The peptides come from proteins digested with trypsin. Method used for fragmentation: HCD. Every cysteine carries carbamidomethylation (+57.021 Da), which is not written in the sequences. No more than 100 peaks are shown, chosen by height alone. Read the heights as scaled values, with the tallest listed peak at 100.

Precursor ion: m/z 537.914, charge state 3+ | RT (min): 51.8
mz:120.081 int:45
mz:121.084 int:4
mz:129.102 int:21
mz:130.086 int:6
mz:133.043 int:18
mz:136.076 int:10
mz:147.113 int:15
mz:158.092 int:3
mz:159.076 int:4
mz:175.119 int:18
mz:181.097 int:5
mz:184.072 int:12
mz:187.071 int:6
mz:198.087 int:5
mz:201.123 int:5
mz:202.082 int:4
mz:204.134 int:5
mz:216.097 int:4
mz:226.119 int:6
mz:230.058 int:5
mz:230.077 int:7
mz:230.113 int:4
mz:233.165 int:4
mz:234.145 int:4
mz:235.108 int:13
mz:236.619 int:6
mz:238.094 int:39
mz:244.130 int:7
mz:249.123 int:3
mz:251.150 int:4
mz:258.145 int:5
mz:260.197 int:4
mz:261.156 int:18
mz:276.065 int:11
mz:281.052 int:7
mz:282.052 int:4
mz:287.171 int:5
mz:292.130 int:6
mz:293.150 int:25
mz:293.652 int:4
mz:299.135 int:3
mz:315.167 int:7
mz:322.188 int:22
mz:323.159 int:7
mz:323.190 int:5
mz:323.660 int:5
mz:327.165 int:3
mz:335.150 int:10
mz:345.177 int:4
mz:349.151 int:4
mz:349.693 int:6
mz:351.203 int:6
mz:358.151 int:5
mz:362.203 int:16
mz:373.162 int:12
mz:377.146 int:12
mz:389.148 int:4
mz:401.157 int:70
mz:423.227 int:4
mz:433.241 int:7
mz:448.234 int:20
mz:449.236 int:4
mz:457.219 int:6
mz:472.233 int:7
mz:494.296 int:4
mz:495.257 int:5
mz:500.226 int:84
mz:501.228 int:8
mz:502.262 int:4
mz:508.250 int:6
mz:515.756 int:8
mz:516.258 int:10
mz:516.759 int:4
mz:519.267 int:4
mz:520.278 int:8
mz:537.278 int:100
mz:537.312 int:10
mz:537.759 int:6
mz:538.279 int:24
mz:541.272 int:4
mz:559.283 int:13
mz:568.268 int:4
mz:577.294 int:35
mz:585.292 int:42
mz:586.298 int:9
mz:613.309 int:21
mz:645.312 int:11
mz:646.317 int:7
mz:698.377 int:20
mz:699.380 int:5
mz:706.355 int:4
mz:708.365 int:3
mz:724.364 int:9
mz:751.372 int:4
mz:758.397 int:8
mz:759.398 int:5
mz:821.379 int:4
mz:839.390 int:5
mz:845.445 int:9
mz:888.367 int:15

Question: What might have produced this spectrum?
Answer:
  [+43.0058]-GHYVLCDFGSATNK (prob. 99%)

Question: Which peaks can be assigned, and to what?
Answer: 147.113 y1, 261.156 y2, 362.203 y3, 433.241 y4, 520.278 y5, 577.294 y6, 724.364 y7, 839.390 y8, 238.094 b2, 401.157 b3, 500.226 b4, 613.309 b5, 888.367 b7, 129.102 y1-18, 130.086 y1-17, 244.130 y2-17, 345.177 y3-17, 502.262 y5-18, 559.283 y6-18, 706.355 y7-18, 821.379 y8-18, 373.162 a3, 472.233 a4, 159.076 SA internal, 198.087 TN-18 internal, 216.097 TN internal, 276.065 CD internal, 292.130 FGS internal, 389.148 LCD internal, 120.081 imm(F), 133.043 imm(C(cam)), 136.076 imm(Y), 121.084 imm(F) 13C, 501.228 b4 13C

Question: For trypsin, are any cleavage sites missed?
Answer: No missed cleavages.

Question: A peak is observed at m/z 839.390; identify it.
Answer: The ion y8 accounts for m/z 839.390: the last 8 residues (DFGSATNK), charge 1+.

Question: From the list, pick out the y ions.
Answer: y1, y2, y3, y4, y5, y6, y7 and y8.